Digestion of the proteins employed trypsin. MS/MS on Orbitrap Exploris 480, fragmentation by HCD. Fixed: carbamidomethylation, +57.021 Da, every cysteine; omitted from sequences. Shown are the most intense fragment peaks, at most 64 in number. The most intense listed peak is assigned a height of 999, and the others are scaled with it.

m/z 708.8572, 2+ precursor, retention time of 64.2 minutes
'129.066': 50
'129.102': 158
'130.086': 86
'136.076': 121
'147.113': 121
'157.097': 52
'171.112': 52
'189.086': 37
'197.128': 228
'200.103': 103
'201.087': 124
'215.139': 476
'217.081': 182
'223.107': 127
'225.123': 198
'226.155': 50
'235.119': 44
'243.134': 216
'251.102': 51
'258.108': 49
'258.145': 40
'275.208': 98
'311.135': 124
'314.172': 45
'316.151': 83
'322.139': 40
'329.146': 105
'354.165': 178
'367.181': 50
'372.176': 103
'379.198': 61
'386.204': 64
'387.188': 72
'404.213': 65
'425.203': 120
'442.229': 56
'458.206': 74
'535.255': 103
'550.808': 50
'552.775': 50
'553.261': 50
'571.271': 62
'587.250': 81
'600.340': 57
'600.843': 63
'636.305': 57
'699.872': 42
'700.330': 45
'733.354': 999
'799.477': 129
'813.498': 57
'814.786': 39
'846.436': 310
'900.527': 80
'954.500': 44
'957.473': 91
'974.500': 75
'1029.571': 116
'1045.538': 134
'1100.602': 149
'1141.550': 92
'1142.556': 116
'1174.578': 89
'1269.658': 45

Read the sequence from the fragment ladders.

Neutral mass 1415.700 Da (precursor m/z 708.8572, 2+).

y-ion ladder, read starting at the C-terminus, from H2O plus a proton (19.018):
y1 147.113: +128.095 = K
y3 404.213: +257.100 = perhaps A + W, or C(+57.02) + P, or E + Q (order unknown)
y4 535.255: +131.042 = M
y5 636.305: +101.050 = T
y6 733.354: +97.049 = P
y7 846.436: +113.082 = L/I
y8 974.500: +128.064 = Q
y9 1045.538: +71.038 = A
y10 1174.578: +129.040 = E
Between the last y ion and the whole peptide (MH+): 242.13 = perhaps E + L/I, or K + N (order unknown)

b series, read from the N-terminus, beginning at a proton (1.007):
b2 243.134: +242.127 = perhaps E + L/I, or K + N (order unknown)
b3 372.176: +129.042 = E
b5 571.271: +199.095 = perhaps A + Q (order unknown)
b(n) 1141.550: +570.279 = an unassigned stretch
Delta mass, final b ion to full peptide (MH+ minus water): 257.15 = perhaps E + K, or R + T (order unknown)

b 1141.550 plus y 404.213 differs from the neutral mass plus two protons by 128.05 = Q
b 1141.550 plus y 147.113 differs from the neutral mass plus two protons by 129.05 = E

Partial sequence: (242.127 Da)EAQLPTMQEK. Each L may be isoleucine.

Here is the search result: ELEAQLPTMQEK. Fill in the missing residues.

The gap of 242.127 is EL, calculated 242.127.
Calculated mass 1415.697 Da; observed 1415.700 Da.

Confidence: confident
Peak annotations: 129.102 is y1-H2O; 130.086 is y1-NH3; 147.113 is y1; 200.103 is int AQ; 201.087 is int EA; 215.139 is a2; 225.123 is b2-H2O; 243.134 is b2; 258.108 is int QE; 258.145 is y2-H2O; 311.135 is int EAQ-H2O; 314.172 is int LEA; 329.146 is int EAQ; 354.165 is b3-H2O; 367.181 is y6++; 372.176 is b3; 386.204 is y3-H2O; 387.188 is y3-NH3; 404.213 is y3; 425.203 is b4-H2O; 442.229 is int LEAQ; 458.206 is int PTMQ; 535.255 is y4; 553.261 is b5-H2O; 571.271 is b5; 587.250 is int PTMQE; 636.305 is y5; 733.354 is y6; 846.436 is y7; 957.473 is y8-NH3; 974.500 is y8; 1045.538 is y9; 1141.550 is b10; 1142.556 is b10 iso1; 1174.578 is y10; 1269.658 is y11-H2O